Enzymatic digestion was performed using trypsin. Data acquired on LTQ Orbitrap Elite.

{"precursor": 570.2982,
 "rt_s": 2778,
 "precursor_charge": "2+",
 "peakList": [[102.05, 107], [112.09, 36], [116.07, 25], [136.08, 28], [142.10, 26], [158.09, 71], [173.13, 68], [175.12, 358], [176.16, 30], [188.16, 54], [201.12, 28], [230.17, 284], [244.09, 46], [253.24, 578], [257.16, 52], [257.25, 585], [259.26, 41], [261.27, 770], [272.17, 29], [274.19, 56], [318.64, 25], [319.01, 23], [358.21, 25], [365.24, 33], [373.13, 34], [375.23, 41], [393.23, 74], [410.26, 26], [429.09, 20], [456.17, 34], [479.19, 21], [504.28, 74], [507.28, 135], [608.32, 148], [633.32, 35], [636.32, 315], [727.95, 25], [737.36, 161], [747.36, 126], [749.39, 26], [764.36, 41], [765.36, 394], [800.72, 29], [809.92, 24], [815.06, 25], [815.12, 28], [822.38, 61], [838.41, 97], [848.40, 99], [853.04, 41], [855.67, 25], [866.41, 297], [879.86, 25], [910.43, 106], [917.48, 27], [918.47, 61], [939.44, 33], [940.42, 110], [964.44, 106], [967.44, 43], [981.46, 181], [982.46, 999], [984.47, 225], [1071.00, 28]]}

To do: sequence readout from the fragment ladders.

With m/z 570.2982 and charge 2+, the precursor has a neutral mass of 1138.582 Da.

From the C-terminus, the y series, with water plus one proton (19.018) as its origin:
y1 175.12: +156.10 = R
y2 274.19: +99.07 = V
y3 375.23: +101.04 = T
y4 504.28: +129.05 = E
y5 633.32: +129.04 = E
y6 747.36: +114.04 = N
Between the last y ion and the whole peptide (MH+): 392.23 = Y with the terminal +229.16

b series | from N-terminus | start H+ (1.007):
b1 393.23: +392.22 = Y with the terminal +229.16
b2 507.28: +114.05 = N
b3 636.32: +129.04 = E
b4 765.36: +129.04 = E
b5 866.41: +101.05 = T
Subtracting water and the last b ion from MH+: 255.17 = a gap that could be R + V

Matched to [TMT6plex]-YNEETVR, 1138.582 Da calc.

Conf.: very strong, 99%
Peak labels:
m/z 102.05: Imm-E
m/z 112.09: Imm-R-NH3
m/z 136.08: Imm-Y
m/z 158.09: y1-NH3
m/z 175.12: y1
m/z 230.17: whole tag
m/z 257.16: y2-NH3
m/z 274.19: y2
m/z 358.21: y3-NH3
m/z 365.24: a1
m/z 373.13: internal-NEE
m/z 375.23: y3
m/z 393.23: b1
m/z 504.28: y4
m/z 507.28: b2
m/z 608.32: a3
m/z 633.32: y5
m/z 636.32: b3
m/z 737.36: a4
m/z 747.36: y6
m/z 765.36: b4
m/z 838.41: a5
m/z 848.40: b5-H2O
m/z 866.41: b5